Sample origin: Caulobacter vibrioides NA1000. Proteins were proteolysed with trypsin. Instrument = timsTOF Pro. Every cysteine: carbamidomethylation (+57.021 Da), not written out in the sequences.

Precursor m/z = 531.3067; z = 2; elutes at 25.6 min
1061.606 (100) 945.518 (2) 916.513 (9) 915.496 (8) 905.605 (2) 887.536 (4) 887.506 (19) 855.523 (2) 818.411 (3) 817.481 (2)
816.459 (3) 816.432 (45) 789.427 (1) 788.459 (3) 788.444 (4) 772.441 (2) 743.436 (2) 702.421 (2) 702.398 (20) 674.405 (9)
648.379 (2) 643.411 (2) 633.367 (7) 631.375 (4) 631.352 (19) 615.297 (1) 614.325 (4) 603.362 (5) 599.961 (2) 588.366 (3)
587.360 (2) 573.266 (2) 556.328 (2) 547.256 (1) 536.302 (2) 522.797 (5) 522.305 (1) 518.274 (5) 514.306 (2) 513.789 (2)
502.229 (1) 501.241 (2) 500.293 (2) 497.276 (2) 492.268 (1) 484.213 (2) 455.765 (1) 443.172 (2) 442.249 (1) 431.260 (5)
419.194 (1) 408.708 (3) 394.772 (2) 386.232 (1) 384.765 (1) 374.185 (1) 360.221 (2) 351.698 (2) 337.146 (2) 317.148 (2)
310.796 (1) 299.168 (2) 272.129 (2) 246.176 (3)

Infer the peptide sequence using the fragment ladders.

Converting the precursor at m/z 531.3067 (2+) to neutral mass gives 1060.599 Da.

y series, C-terminal residue first, counted from water plus a proton (19.018):
y2 246.176: +227.158 = a gap consistent with A + R, or K + V
y3 360.221: +114.045 = N
y4 431.260: +71.039 = A
y6 643.411: +212.151 = a gap consistent with L/I + V
Final y -> MH+: 418.20 = an unassigned stretch

b series, read from the N-terminus, starting from a proton (1.007):
b2 272.129: +271.122 = a gap consistent with D + R
b3 419.194: +147.065 = F
b4 518.274: +99.080 = V
b5 631.352: +113.078 = L/I
b6 702.398: +71.046 = A
b7 816.432: +114.034 = N
b8 915.496: +99.064 = V
Going from the last b ion to the whole peptide (MH+ minus water): 128.10 = K

So far the sequence reads <gap 271.122>FVLANVK, with masses in place of the unread parts. Any L could be I.

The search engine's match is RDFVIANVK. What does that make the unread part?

The gap of 271.122 is RD, calculated 271.128.
The whole peptide comes to 1060.603 Da, against 1060.599 measured.

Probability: 99%
Explained peaks:
246.176	y2
272.129	b2
299.168	internal IAN
351.698	b6(2+)
360.221	y3
419.194	b3
431.260	y4
501.241	b4-NH3
518.274	b4
522.305	parent-H2O(2+)
522.797	parent-NH3(2+)
603.362	a5
614.325	b5-NH3
631.352	b5
643.411	y6
702.398	b6
816.432	b7
887.506	y8-H2O
915.496	b8
1061.606	parent